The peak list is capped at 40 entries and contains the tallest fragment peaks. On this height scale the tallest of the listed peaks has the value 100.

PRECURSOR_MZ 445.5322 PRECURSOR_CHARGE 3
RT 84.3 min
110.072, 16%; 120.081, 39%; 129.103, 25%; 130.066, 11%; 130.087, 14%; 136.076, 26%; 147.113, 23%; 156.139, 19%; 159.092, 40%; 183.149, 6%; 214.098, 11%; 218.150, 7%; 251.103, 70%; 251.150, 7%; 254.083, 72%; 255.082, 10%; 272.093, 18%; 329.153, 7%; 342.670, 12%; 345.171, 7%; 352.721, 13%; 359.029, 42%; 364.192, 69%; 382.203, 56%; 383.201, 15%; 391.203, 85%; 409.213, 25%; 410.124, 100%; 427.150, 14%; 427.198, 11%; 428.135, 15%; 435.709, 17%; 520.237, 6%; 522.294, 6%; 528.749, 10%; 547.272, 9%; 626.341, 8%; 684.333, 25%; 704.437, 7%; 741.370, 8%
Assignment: DYWWHEEAAK (0.99)
Formula: C63H79N15O18
Calculated monoisotopic mass: 1333.5728 Da
Mass error: +1.5 ppm
Bonds covered: 6 of 9
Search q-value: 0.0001
Observed mass: 1333.575 Da
Residues whose order the peaks leave open: D1-Y2, E6-A8
Ions assigned: 110.072 [imm. H] | 129.103 [y1-H2O] | 130.087 [y1-NH3] | 136.076 [imm. Y] | 147.113 [y1] | 159.092 [imm. W] | 218.150 [y2] | 251.103 [a2] | 342.670 [y6++] | 427.198 [y7-NH3++] | 435.709 [y7++] | 520.237 [y8-NH3++] | 528.749 [y8++] | 547.272 [y5] | 684.333 [y6]

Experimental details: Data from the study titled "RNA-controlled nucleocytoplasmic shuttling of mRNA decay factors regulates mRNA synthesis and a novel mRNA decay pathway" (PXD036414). Taxon: Saccharomyces cerevisiae. Experimental condition: treatment: anti-FLAG pull-down (bait Xrn1-FLAG); extract: SDS-PAGE in-gel tryptic digest. The sample was digested using trypsin. Fragmentation by HCD; spectra measured on Q Exactive.